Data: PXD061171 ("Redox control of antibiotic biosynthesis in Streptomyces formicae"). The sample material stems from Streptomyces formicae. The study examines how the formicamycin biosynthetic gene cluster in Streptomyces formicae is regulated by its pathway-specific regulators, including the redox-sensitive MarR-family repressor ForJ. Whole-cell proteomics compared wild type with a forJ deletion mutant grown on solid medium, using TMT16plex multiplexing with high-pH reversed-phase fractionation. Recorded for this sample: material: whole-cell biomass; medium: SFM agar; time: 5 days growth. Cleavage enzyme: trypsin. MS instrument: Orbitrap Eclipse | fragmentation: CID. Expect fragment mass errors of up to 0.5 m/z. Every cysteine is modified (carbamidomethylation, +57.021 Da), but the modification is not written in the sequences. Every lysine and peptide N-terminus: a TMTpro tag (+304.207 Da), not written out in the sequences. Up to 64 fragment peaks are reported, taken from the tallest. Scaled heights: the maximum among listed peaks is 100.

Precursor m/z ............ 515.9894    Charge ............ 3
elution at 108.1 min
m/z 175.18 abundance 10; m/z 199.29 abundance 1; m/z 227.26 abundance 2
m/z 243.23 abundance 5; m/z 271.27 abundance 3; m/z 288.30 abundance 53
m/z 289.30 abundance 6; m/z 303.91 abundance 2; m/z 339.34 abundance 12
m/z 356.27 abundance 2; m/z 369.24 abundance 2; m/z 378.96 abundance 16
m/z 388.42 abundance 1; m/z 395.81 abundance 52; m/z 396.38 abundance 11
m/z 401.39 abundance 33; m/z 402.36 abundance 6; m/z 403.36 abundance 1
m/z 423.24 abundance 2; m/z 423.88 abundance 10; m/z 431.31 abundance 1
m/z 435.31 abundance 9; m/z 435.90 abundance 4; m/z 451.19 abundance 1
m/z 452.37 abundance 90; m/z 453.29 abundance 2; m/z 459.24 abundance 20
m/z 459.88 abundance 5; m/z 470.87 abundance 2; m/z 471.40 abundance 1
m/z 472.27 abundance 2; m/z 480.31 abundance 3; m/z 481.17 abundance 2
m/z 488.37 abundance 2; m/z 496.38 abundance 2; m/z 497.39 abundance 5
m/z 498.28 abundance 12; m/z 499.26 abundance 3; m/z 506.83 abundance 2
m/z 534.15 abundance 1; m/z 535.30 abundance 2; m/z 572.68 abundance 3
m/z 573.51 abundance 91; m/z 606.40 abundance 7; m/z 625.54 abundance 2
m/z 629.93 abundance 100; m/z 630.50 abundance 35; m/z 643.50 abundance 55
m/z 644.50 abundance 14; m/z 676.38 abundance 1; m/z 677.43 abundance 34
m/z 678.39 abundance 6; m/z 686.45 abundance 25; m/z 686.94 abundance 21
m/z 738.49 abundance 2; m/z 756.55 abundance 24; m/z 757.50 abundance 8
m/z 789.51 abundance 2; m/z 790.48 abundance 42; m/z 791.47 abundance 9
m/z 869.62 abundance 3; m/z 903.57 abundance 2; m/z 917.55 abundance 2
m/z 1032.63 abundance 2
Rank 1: TEAALLELLLR - 0.99
Modified residues: only the fixed ones
Formula: C64[13C]7H125N15[15N]2O20
Bond coverage: 8 of 10
Observed mass: 1544.946 Da
Stretches of unproven order: T1-A3
Fragment annotation: 175.18 is y1, 288.30 is y2, 401.39 is y3, 643.50 is y5, 756.55 is y6, 378.96 is y6(2+), 869.62 is y7, 435.31 is y7(2+), 606.40 is b3, 677.43 is b4, 339.34 is b4(2+), 790.48 is b5, 395.81 is b5(2+), 903.57 is b6, 452.37 is b6(2+), 1032.63 is b7, 573.51 is b8(2+), 629.93 is b9(2+), 686.45 is b10(2+), 271.27 is y2-17, 496.38 is y4-18, 625.54 is y5-18, 402.36 is y3 M+1, 644.50 is y5 M+1, 678.39 is b4 M+1, 757.50 is y6 M+1, 791.47 is b5 M+1